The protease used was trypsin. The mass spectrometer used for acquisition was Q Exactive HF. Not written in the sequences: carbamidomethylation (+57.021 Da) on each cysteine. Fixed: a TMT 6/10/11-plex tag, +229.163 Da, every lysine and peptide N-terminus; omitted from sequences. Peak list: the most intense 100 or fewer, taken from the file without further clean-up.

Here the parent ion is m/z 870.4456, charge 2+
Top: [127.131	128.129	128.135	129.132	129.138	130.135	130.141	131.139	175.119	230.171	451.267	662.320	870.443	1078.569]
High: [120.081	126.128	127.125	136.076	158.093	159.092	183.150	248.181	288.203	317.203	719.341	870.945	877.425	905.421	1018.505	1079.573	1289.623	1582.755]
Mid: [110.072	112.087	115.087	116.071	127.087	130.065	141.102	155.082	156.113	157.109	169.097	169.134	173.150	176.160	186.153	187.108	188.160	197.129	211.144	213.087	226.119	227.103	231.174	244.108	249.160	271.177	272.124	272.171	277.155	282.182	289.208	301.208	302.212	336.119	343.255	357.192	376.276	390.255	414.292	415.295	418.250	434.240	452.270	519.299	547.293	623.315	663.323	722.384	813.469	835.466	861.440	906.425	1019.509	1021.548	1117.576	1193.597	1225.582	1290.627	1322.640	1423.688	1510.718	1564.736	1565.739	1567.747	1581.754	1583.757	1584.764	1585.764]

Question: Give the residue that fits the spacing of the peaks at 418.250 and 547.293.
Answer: Between the peaks lies a gap of 129.043, matching glutamate (E), for which the residue mass is 129.043.

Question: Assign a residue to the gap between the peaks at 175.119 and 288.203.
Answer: The two peaks differ by 113.084; this matches leucine or isoleucine (L/I), residue mass 113.084.

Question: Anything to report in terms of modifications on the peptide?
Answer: None to report.

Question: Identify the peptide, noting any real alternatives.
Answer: STEDGWLVGDYLR, probability 0.99

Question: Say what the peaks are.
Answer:
175.12: y1
288.20: y2
451.27: y3
623.32: y5
722.38: y6
835.47: y7
1021.55: y8
1078.57: y9
1193.60: y10
1322.64: y11
1423.69: y12
317.20: b1
418.25: b2
547.29: b3
662.32: b4
719.34: b5
905.42: b6
1018.51: b7
1117.58: b8
1289.62: b10
157.11: y1-H2O
158.09: y1-NH3
271.18: y2-NH3
434.24: y3-NH3
390.26: a2
519.30: a3
877.43: a6
861.44: precursor-H2O(2+)
870.44: precursor(2+)
244.11: internal GW
249.16: internal YL-CO
272.12: internal VGD
277.16: internal YL
336.12: internal GDY
357.19: internal GWL
112.09: imm(R-NH3)
136.08: imm(Y)
159.09: imm(W)
230.17: cleaved tag
126.13: reporter
127.13: reporter
127.13: reporter
128.13: reporter
128.14: reporter
129.13: reporter
129.14: reporter
130.14: reporter
130.14: reporter
131.14: reporter
231.17: cleaved tag iso1
289.21: y2 iso1
452.27: y3 iso1
663.32: b4 iso1
870.95: precursor(2+) iso1
906.43: b6 iso1
1019.51: b7 iso1
1079.57: y9 iso1
1290.63: b10 iso1

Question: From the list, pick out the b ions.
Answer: b1, b2, b3, b4, b5, b6, b7, b8 and b10.